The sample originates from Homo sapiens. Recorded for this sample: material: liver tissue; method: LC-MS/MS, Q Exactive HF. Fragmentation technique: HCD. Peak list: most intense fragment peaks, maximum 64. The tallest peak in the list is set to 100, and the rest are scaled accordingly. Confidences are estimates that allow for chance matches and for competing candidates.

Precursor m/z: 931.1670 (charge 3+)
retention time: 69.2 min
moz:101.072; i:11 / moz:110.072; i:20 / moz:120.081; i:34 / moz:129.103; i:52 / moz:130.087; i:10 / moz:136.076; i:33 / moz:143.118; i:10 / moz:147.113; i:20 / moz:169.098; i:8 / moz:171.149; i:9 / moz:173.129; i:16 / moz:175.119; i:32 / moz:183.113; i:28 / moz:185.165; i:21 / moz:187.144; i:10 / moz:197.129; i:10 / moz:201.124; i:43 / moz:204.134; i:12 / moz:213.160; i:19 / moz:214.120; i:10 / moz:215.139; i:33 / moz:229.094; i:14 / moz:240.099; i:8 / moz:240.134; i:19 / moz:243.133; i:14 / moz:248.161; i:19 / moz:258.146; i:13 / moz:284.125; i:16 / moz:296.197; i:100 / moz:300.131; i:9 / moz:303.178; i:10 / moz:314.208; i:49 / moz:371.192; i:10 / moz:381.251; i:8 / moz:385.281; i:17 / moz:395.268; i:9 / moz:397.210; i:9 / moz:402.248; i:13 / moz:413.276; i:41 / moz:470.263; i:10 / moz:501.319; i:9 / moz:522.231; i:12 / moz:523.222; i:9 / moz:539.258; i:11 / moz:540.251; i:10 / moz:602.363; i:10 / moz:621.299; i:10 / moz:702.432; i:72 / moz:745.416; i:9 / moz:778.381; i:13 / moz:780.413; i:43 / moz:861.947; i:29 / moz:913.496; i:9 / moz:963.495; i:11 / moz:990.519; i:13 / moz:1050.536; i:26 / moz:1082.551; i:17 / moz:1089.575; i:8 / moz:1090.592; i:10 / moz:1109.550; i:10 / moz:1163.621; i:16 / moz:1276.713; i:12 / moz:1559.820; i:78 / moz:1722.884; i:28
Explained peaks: 147.113 y1 +K | 248.161 y2 +T | 963.495 y8 | 1050.536 y9 +S | 1163.621 y10 +L | 1276.713 y11 +L | 1559.820 y14 +PAD | 780.413 y14 2+ | 1722.884 y15 +Y | 861.947 y15 2+ | 990.519 y18 2+ +GTV | 201.124 b2 +VT | 314.208 b3 +I | 413.276 b4 +V | 129.103 y1-H2O | 130.087 y1-NH3 | 183.113 b2-H2O | 296.197 b3-H2O | 395.268 b4-H2O | 173.129 a2 | 385.281 a4 | 169.098 int(PA) | 185.165 int(IV-CO) | 187.144 int(TI-CO) | 197.129 int(TI-H2O) | 213.160 int(IV) | 214.120 int(VN) | 215.139 int(TI) | 229.094 int(NN) | 240.134 int(GTV-H2O) | 243.133 int(EI) | 258.146 int(GTV) | 284.125 int(PAD) | 300.131 int(NNA) | 397.210 int(PADL) | 136.076 immonium Y
Candidates, best first:
  VTIVVNNAGTVYPADLLSTKDEEITK at M+1 - strong
Molecular formula: C123H204N30O43 | From protein: 17-beta-hydroxysteroid dehydrogenase 13 (HSD17B13, Q7Z5P4) | Observed mass: 2790.479 Da (M+1 peak)